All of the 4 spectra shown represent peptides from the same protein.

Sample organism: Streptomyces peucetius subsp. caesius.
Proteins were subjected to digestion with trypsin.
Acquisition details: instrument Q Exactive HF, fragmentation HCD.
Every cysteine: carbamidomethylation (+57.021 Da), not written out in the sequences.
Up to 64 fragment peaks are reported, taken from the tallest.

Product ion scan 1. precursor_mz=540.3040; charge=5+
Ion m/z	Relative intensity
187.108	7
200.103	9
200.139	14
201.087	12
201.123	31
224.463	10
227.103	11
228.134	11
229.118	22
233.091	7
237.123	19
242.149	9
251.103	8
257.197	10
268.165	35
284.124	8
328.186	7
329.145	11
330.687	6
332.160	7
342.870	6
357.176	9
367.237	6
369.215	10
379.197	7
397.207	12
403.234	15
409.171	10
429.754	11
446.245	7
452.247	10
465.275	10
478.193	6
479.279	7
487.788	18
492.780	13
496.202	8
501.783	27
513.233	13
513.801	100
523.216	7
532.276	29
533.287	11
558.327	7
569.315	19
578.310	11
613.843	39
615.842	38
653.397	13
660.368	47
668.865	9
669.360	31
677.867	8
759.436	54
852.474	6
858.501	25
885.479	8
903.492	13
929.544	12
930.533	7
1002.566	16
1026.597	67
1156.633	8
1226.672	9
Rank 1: KKPEGIYSVIDLQAEPAVVKELDR (prob. 99%)
Marked peaks: 187.108 -> int(SV) | 200.103 -> int(QA) | 201.087 -> int(AE) | 201.123 -> int(ID-CO) | 227.103 -> int(PE) | 229.118 -> int(ID) | 233.091 -> int(YS-H2O) | 242.149 -> b4++ | 251.103 -> int(YS) | 257.197 -> b2 | 268.165 -> int(PAV) | 284.124 -> int(PEG) | 328.186 -> int(VID) | 329.145 -> int(QAE) | 330.687 -> y5++ | 342.870 -> y9+++ | 357.176 -> int(DLQ) | 397.207 -> int(PEGI) | 403.234 -> y3 | 429.754 -> y7++ | 452.247 -> b8++ | 465.275 -> y8++ | 492.780 -> b9-H2O++ | 501.783 -> b9++ | 513.801 -> y9++ | 532.276 -> y4 | 558.327 -> b10++ | 569.315 -> y10-H2O++ | 613.843 -> y11++ | 615.842 -> b11++ | 653.397 -> b6 | 660.368 -> y5 | 668.865 -> y12-H2O++ | 669.360 -> y12-NH3++ | 677.867 -> y12++ | 759.436 -> y6 | 858.501 -> y7 | 885.479 -> b8-H2O | 903.492 -> b8 | 929.544 -> y8 | 1002.566 -> b9 | 1026.597 -> y9 | 1226.672 -> y11

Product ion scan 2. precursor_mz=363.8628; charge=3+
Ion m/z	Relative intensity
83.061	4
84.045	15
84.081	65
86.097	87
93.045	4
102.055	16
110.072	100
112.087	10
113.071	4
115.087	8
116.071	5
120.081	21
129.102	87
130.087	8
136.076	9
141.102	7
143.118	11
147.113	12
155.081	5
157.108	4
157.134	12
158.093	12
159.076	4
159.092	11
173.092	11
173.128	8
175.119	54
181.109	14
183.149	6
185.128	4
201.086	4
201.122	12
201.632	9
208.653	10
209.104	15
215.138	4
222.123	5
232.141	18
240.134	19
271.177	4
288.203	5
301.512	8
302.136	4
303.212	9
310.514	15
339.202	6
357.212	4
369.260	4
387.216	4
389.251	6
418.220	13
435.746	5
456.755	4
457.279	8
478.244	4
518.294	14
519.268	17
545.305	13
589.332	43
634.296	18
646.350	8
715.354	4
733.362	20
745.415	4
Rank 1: VEKVDTWGR (prob. 99%)
Marked peaks: 84.045 -> immonium E-H2O | 84.081 -> immonium K-NH3 | 102.055 -> immonium E | 112.087 -> immonium R-NH3 | 157.108 -> y1-H2O | 158.093 -> y1-NH3 | 159.092 -> immonium W | 175.119 -> y1 | 201.122 -> a2 | 232.141 -> y2 | 339.202 -> b3-H2O | 357.212 -> b3 | 418.220 -> y3 | 519.268 -> y4 | 634.296 -> y5 | 715.354 -> y6-H2O | 733.362 -> y6

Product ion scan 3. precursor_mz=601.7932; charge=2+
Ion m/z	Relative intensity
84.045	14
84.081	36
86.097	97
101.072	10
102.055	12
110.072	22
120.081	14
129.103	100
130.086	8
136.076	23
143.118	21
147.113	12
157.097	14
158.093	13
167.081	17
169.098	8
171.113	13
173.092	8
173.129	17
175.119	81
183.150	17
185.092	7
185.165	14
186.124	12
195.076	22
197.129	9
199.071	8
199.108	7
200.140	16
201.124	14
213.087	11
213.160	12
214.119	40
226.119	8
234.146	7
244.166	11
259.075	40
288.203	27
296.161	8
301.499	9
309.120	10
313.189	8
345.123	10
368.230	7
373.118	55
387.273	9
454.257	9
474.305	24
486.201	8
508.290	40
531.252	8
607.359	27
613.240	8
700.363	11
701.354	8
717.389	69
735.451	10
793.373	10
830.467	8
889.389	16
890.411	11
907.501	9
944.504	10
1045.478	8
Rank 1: [Gln->pyro-Glu]-QM[Oxidation]NLNESVLR (prob. 90%)
Marked peaks: 84.045 -> a1 | 86.097 -> immonium L/I | 101.072 -> immonium Q | 102.055 -> immonium E | 158.093 -> y1-NH3 | 175.119 -> y1 | 195.076 -> b2-CH4SO | 259.075 -> b2 | 288.203 -> y2 | 309.120 -> b3-CH4SO | 345.123 -> a3 | 373.118 -> b3 | 387.273 -> y3 | 474.305 -> y4 | 486.201 -> b4 | 700.363 -> y6-NH3 | 717.389 -> y6 | 830.467 -> y7

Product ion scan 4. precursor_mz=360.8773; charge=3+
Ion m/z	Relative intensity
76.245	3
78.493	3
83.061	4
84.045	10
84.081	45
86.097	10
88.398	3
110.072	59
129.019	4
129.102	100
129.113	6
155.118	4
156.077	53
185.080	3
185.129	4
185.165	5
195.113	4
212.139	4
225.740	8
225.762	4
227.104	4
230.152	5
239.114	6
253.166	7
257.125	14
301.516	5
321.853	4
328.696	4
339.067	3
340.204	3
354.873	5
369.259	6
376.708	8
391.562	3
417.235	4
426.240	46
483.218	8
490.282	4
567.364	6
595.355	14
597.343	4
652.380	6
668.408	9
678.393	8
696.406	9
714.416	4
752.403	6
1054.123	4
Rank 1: TKVLRPETH (prob. 99%)
Marked peaks: 84.045 -> immonium E-H2O | 84.081 -> immonium K-NH3 | 86.097 -> immonium L/I | 110.072 -> immonium H | 129.113 -> immonium R | 156.077 -> y1 | 212.139 -> b2-H2O | 227.104 -> int(PE) | 230.152 -> b2 | 239.114 -> y2-H2O | 257.125 -> y2 | 354.873 -> precursor-H2O+++ | 369.259 -> int(VLR) | 376.708 -> y6++ | 417.235 -> y7-H2O++ | 426.240 -> y7++ | 483.218 -> y4 | 490.282 -> y8++ | 752.403 -> y6

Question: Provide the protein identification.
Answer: Small ribosomal subunit protein bS6 (rpsF, A0ABY6IBE3).

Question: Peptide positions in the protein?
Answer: VEKVDTWGR (37-45), KKPEGIYSVIDLQAEPAVVKELDR (54-77), QMNLNESVLR (78-87), TKVLRPETH (88-96).

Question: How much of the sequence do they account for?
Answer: covered=52; length=96 residues; coverage=54%